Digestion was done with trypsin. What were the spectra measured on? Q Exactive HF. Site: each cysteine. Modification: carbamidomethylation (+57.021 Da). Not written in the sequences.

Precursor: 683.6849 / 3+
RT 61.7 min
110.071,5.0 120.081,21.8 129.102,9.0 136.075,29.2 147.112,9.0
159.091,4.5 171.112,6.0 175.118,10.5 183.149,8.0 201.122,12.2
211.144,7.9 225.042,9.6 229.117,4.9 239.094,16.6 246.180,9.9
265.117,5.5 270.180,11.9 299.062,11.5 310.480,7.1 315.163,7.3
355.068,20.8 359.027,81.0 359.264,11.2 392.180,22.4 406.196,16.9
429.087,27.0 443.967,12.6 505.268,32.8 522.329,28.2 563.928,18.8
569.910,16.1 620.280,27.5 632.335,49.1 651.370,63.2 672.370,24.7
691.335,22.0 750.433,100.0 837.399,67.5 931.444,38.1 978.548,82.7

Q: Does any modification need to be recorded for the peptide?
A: No modifications to list.

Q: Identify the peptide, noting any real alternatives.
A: IGVYTTSDYADIVEYLVK [very high, 99%]

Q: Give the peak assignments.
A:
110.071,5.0[none] 120.081,21.8[none] 129.102,9.0[y1-H2O] 136.075,29.2[immonium Y] 147.112,9.0[y1]
159.091,4.5[none] 171.112,6.0[b2] 175.118,10.5[none] 183.149,8.0[none] 201.122,12.2[internal-DI-CO]
211.144,7.9[none] 225.042,9.6[none] 229.117,4.9[internal-DI] 239.094,16.6[none] 246.180,9.9[y2]
265.117,5.5[internal-YT] 270.180,11.9[b3] 299.062,11.5[none] 310.480,7.1[none] 315.163,7.3[none]
355.068,20.8[none] 359.027,81.0[none] 359.264,11.2[y3] 392.180,22.4[internal-VEY] 406.196,16.9[internal-EYL]
429.087,27.0[none] 443.967,12.6[none] 505.268,32.8[internal-IVEY] 522.329,28.2[y4] 563.928,18.8[none]
569.910,16.1[none] 620.280,27.5[none] 632.335,49.1[none] 651.370,63.2[y5] 672.370,24.7[none]
691.335,22.0[none] 750.433,100.0[y6] 837.399,67.5[b8] 931.444,38.1[y16-NH3^2+] 978.548,82.7[y8]

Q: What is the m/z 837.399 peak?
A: What appears at m/z 837.399 is b8, namely the first 8 residues (IGVYTTSD), charge 1+.

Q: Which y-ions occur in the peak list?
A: y1, y2, y3, y4, y5, y6 and y8.

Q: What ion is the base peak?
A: For m/z 750.433, the assignment is y6: the last 6 residues (VEYLVK), charge 1+.

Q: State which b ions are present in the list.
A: b2, b3 and b8.